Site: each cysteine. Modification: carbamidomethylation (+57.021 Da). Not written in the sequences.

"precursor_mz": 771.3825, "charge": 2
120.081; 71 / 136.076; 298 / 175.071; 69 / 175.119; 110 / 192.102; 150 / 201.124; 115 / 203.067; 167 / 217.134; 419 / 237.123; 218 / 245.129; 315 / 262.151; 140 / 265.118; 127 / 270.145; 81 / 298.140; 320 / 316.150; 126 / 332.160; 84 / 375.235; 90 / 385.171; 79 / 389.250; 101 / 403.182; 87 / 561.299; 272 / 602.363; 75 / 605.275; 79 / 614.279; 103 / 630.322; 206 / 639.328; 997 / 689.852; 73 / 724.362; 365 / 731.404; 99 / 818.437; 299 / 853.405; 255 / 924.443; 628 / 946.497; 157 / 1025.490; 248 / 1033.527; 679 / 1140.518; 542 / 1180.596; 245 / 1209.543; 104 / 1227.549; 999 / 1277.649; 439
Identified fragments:
175.119,y1 +R
262.151,y2 +S
375.235,y3 +I
602.363,y5 +QV
731.404,y6 +E
818.437,y7 +S
946.497,y8 +Q
1033.527,y9 +S
1180.596,y10 +F
1277.649,y11 +P
639.328,y11^2
689.852,y12^2 +T
265.118,b2 +YT
630.322,y11-H2O^2
237.123,a2
201.124,IS internal
217.134,PF-CO internal
245.129,PF internal
332.160,PFS internal
120.081,imm(F)
136.076,imm(Y)
Plausible peptides:
1) YTPFSQSEQVISR: 99%
Mods: none | Elemental formula: C68H104N18O23 | Monoisotopic mass: 1540.7522 Da | Explained intensity: 52% | Protein match: Sll0314 protein (sll0314, Q55648) | Neutral mass: 1540.750 Da | Order taken from the database: Q9-V10

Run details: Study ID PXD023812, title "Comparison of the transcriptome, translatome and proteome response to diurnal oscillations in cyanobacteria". This one is from Synechocystis sp. PCC 6803 substr. GT-I. Sample conditions: strain: PCC 6803 substrain GT-I; material: cells; medium: BG-11; setting: turbidostat photobioreactor, artificial day-night light regime, 7% CO2. enzyme=trypsin. Spectra were acquired by HCD fragmentation; the instrument was Q Exactive HF.